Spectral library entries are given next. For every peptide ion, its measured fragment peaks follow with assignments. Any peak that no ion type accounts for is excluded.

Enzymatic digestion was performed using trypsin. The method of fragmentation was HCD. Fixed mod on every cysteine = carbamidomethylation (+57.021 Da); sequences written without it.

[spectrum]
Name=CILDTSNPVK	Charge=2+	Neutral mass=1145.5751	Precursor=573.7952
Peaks
129.10: 17 = y1-H2O+
133.04: 10 = a1+
147.11: 13 = y1+
246.13: 100 = a2+
274.12: 16 = b2+
343.23: 23 = y3+
544.30: 6 = y5+
645.35: 12 = y6+
760.38: 18 = y7+
873.47: 33 = y8+
How sure: 99%

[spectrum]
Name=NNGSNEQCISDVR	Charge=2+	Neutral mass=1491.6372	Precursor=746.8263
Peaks
175.12: 24 = y1+
212.07: 27 = b2-NH3+
229.09: 29 = b2+
269.09: 19 = b3-NH3+
274.19: 100 = y2+
286.11: 18 = b3+
476.24: 37 = y4+
589.33: 32 = y5+
749.36: 81 = y6+
877.42: 45 = y7+
1006.46: 25 = y8+
1120.51: 20 = y9+
1207.54: 23 = y10+
How sure: 99%

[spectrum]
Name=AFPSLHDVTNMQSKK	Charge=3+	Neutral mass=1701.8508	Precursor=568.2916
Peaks
191.12: 100 = a2+
219.11: 31 = b2+
362.24: 5 = y3+
550.26: 9 = int. PSLHD
594.30: 15 = y10++
649.33: 5 = int. PSLHDV
650.84: 8 = y11++
694.35: 11 = y12++
735.37: 78 = y6+
742.87: 21 = y13++
836.43: 5 = y7+
1050.53: 13 = y9+
How sure: 99%

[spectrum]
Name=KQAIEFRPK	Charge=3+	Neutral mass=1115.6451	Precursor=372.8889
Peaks
120.08: 25 = b2-H2O++
129.10: 100 = y1-H2O+
130.09: 19 = y1-NH3+
147.11: 19 = y1+
240.13: 23 = b2-NH3+
244.17: 18 = y2+
265.66: 12 = y4-NH3++
274.17: 14 = y4++
328.20: 21 = b3+
400.27: 17 = y3+
485.77: 16 = b8++
547.34: 35 = y4+
658.36: 18 = y5-H2O+
659.35: 16 = y5-NH3+
676.37: 59 = y5+
789.46: 16 = y6+
How sure: 99%

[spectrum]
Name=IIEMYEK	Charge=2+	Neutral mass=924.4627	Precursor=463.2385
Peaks
102.05: 14 = E immonium
129.10: 100 = y1-H2O+
130.09: 35 = y1-NH3+
136.08: 41 = Y immonium
147.11: 51 = y1+
199.18: 68 = a2+
227.18: 11 = b2+
258.15: 23 = y2-H2O+
261.09: 10 = int. EM
276.16: 14 = y2+
293.11: 13 = int. YE
439.22: 22 = y3+
570.26: 16 = y4+
699.30: 31 = y5+
812.38: 24 = y6+
How sure: 99%